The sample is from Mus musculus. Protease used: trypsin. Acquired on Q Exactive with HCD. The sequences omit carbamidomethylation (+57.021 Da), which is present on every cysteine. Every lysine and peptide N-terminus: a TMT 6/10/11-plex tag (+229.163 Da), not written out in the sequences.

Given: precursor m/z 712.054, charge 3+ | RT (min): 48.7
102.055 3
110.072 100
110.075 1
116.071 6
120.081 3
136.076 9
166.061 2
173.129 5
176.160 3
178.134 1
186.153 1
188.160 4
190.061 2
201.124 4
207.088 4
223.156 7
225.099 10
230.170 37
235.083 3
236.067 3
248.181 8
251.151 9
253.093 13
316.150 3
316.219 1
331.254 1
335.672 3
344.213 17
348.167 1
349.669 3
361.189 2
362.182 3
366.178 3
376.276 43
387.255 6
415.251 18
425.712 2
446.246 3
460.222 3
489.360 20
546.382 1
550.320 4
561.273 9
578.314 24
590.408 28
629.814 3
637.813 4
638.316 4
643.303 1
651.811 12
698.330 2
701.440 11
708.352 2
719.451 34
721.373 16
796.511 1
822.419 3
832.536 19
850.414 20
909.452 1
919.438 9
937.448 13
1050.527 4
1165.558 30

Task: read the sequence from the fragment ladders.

Precursor (3+) at m/z 712.054: neutral mass 2133.140 Da.

y series, read from the C-terminus, starting from water plus a proton (19.018):
y1 376.276: +357.258 = K(+229.16)
y2 489.360: +113.084 = L/I
y3 590.408: +101.048 = T
y4 719.451: +129.043 = E
y5 832.536: +113.085 = L/I
Delta mass, final y ion to intact peptide (MH+): 1301.61 = a stretch of undetermined residues

In the b series, reading runs from the N-terminus and begins at a proton (1.007):
b1 344.213: +343.206 = N with the terminal +229.16
b2 415.251: +71.038 = A
b3 578.314: +163.063 = Y
b4 721.373: +143.059 = E(+14.02)
b5 850.414: +129.041 = E
b6 937.448: +87.034 = S
b7 1050.527: +113.079 = L/I
b8 1165.558: +115.031 = D

Joining the ladders at b 1165.558 and y 832.536: 137.06 = H

matched_peptide = NAYE(+14.02)ESLDHLETLK; calculated_mass = 2133.136 Da. The mass differences alone cannot distinguish L from I.

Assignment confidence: fairly high, 90%
Matched peaks:
102.06 → imm E
110.07 → imm H
136.08 → imm Y
173.13 → SL-CO internal
201.12 → SL internal
223.16 → HL-CO internal
225.10 → DH-CO internal
230.17 → intact tag
251.15 → HL internal
253.09 → DH internal
316.15 → SLD internal
316.22 → a1
344.21 → b1
366.18 → LDH internal
376.28 → y1
387.26 → a2
415.25 → b2
489.36 → y2
550.32 → a3
578.31 → b3
590.41 → y3
643.30 → b9-NH3^2
651.81 → b9^2
701.44 → y4-H2O
708.35 → b10^2
719.45 → y4
721.37 → b4
822.42 → a5
832.54 → y5
850.41 → b5
909.45 → a6
919.44 → b6-H2O
937.45 → b6
1050.53 → b7
1165.56 → b8